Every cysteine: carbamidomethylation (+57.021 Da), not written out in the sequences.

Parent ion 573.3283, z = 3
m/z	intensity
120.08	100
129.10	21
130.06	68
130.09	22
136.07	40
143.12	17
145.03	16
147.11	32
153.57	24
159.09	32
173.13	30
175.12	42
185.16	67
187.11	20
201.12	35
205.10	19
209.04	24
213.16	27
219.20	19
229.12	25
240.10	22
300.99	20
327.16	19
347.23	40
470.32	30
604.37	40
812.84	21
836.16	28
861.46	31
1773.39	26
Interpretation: LVSLLTMVEQGTVSLK
ID confidence: high
Molecular formula: C76H136N18O24S
Precursor mass error: -3.8 ppm
Explained intensity: 29%
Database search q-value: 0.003
Neutral mass: 1716.963 Da
Order not fixed by the main ion series: L1-V2, S3-V8, E9-Q10, G11-V13, S14-L15
Peaks accounted for:
120.08	100	?
129.10	21	y1-H2O
130.06	68	?
130.09	22	y1-NH3
136.07	40	?
143.12	17	?
145.03	16	?
147.11	32	y1
153.57	24	?
159.09	32	?
173.13	30	?
175.12	42	?
185.16	67	a2
187.11	20	?
201.12	35	?
205.10	19	?
209.04	24	?
213.16	27	b2
219.20	19	?
229.12	25	?
240.10	22	?
300.99	20	?
327.16	19	?
347.23	40	y3
470.32	30	?
604.37	40	y6
812.84	21	?
836.16	28	?
861.46	31	y8
1773.39	26	?

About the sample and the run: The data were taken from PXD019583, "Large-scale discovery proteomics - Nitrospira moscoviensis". Organism(s): Nitrospira moscoviensis. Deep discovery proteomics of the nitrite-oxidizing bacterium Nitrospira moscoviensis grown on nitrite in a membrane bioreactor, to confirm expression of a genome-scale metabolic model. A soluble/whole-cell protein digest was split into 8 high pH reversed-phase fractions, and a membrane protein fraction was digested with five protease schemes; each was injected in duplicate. Experimental condition: run type: fraction series; strain: M-1; genome: NZ_CP011801.1; material: cells; medium: NOB mineral salts medium with nitrite; setting: membrane bioreactor, steady state; extract: soluble protein fraction, high pH reversed-phase fractionated; fraction: high pH fraction 7. Peptides were generated by digestion with trypsin. Note that the instrument was Q Exactive.